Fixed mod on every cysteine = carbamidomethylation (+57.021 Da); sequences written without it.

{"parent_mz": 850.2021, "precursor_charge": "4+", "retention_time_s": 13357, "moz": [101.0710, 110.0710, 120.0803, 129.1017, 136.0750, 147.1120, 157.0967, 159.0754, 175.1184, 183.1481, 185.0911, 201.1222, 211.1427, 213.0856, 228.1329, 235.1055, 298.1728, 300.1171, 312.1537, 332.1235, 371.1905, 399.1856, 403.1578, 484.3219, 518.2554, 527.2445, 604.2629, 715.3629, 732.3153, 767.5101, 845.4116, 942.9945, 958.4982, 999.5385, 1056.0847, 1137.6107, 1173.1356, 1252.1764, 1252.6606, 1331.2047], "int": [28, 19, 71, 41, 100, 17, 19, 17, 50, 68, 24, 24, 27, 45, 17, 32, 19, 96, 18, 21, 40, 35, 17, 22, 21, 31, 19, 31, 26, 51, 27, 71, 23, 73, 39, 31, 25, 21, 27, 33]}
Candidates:
1. SPDVQPISASAAYILSEICRDKNDAVLPLVR 0.90
PTMs: only the fixed ones
Elemental formula: C148H245N41O48S
Intensity explained: 74%
Backbone bonds with an ion: 14 of 30
Observed mass: 3396.779 Da
Stretches of unproven order: S1-P2, P6-I7, S8-A9, S10-A11, S16-D24, A25-L27, P28-V30
Peak annotations: [(101.07, "imm Q"), (136.08, "imm Y"), (157.10, "a2"), (159.08, "int. SA"), (175.12, "y1"), (183.15, "int. PI-CO"), (185.09, "b2"), (201.12, "int. IS"), (211.14, "int. PI"), (213.09, "int. PD"), (228.13, "int. VQ"), (235.11, "int. AY"), (298.17, "int. PIS"), (300.12, "b3"), (312.15, "int. PDV"), (371.19, "a4"), (399.19, "b4"), (484.32, "y4"), (527.24, "b5"), (767.51, "y7"), (942.99, "y16^2"), (999.54, "y17^2"), (1056.08, "y18^2"), (1137.61, "y19^2"), (1173.14, "y20^2"), (1252.18, "y22^2"), (1331.20, "y24^2")]

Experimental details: Biological source: Homo sapiens. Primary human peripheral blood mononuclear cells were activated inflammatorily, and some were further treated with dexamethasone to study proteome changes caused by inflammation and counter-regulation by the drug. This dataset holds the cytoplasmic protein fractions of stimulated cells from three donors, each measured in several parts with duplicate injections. Experimental condition: material: peripheral blood mononuclear cells; treatment: inflammatory stimulation; extract: cytoplasmic protein fraction; method: Q Exactive, shotgun LC-MS/MS. Digested with trypsin. Fragmentation by HCD.